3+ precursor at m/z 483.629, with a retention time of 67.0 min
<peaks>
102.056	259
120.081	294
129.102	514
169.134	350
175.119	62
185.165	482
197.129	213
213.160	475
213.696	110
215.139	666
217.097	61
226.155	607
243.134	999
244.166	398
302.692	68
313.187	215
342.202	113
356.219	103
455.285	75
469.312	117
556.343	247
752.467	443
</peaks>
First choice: IELVLEPVSPKPK (confidence 99%)
PTMs: none
Molecular formula: C68H117N15O19
Calculated monoisotopic mass: 1447.8650 Da
Intensity explained: 91%
Measured neutral mass: 1447.865 Da
Fragment matches: {"244.166": "y(2)", "469.312": "y(4)", "556.343": "y(5)", "752.467": "y(7)", "243.134": "b(2)", "356.219": "b(3)", "455.285": "b(4)", "129.102": "y(1)-H2O", "226.155": "y(2)-H2O", "215.139": "a(2)", "169.134": "internal-PV-CO", "185.165": "internal-LV-CO", "197.129": "internal-PV", "213.160": "internal-LV", "313.187": "internal-SPK", "342.202": "internal-ELV", "102.056": "imm(E)"}

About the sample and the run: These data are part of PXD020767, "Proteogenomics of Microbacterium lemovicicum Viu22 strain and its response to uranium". Material from Microbacterium sp. LEw-1055 was analysed. The proteins underwent trypsin digestion. Run on Q Exactive HF.